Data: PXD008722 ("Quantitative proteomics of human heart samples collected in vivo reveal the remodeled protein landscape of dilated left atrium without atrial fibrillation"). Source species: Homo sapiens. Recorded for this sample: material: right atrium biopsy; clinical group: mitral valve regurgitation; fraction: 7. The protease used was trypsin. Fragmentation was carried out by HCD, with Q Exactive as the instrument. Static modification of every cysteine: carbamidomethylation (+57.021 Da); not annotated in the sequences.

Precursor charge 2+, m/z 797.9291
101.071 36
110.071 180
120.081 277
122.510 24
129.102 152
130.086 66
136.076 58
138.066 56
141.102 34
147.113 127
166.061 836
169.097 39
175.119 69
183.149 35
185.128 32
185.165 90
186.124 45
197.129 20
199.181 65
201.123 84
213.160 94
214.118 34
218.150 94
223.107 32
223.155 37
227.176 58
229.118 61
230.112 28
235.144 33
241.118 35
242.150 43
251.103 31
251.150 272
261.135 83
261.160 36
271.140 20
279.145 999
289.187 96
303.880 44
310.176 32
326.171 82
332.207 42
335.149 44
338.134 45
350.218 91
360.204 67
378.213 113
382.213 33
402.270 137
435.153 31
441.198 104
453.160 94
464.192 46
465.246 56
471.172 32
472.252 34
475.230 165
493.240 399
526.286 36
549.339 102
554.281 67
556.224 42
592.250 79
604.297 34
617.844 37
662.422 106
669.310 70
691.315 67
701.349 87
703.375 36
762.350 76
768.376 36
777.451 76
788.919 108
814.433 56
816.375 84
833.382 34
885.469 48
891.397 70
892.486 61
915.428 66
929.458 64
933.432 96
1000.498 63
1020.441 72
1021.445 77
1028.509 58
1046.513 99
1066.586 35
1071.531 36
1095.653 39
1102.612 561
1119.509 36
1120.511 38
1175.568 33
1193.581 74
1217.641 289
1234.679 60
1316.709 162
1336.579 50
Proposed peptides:
1) (fo)-HLVDPIDDLFLAAK, 0.90
PTMs: formylation on the N-terminus
Matched intensity: 71%
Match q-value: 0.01
Source protein: D-glutamate cyclase, mitochondrial (DGLUCY, Q7Z3D6)
Interpreted peaks: immonium H at 110.071, immonium F at 120.081, y1-H2O at 129.102, y1-NH3 at 130.086, a1 at 138.066, y1 at 147.113, b1 at 166.061, internal-LA at 185.128, internal-LV-CO at 185.165, y2-NH3 at 201.123, internal-LV at 213.160, y2 at 218.150, internal-ID at 229.118, a2 at 251.150, b2-H2O at 261.135, internal-LF at 261.160, b2 at 279.145, y3 at 289.187, internal-DPI at 326.171, a3 at 350.218, b3-H2O at 360.204, b3 at 378.213, y4 at 402.270, internal-DPID at 441.198, a4 at 465.246, b4-H2O at 475.230, b4 at 493.240, y5 at 549.339, internal-PIDDL at 554.281, y6 at 662.422, internal-PIDDLF at 701.349, b6 at 703.375, y7 at 777.451, precursor-H2O^2 at 788.919, b8 at 933.432, b9-H2O at 1028.509, b9 at 1046.513, y10 at 1102.612, b10-H2O at 1175.568, b10 at 1193.581, y11 at 1217.641, y12 at 1316.709